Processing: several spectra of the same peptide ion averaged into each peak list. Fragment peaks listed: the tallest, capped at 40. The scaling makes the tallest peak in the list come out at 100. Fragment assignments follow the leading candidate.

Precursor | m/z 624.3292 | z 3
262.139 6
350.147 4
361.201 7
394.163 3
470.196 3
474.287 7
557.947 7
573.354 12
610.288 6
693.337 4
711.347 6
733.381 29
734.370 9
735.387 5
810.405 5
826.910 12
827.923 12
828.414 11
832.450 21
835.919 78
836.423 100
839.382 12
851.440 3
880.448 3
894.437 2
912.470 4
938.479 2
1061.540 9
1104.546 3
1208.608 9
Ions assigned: y14^2 M+1 = 836.423; y14^2 = 835.919; y6 = 733.381; y7 = 832.450; y14-H2O^2 = 826.910; y5 = 573.354; y9 = 1061.540; y10 = 1208.608; y3 = 361.201; y4 = 474.287; PDHLF internal = 610.288; PDHLFT internal = 711.347; y2 = 262.139; b7 = 810.405; PDH internal = 350.147
Best candidate: SIPDHLFTQVC(+57.02)VIVDK, 0.99
Mods: carbamidomethylation on C11 | Backbone bonds with an ion: 9 of 15 | Residues the ladder does not order: S1-I2, P3-L6, T8-Q9, D15-K16

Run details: Species sampled: Zea mays. Precursor fragmentation: CID.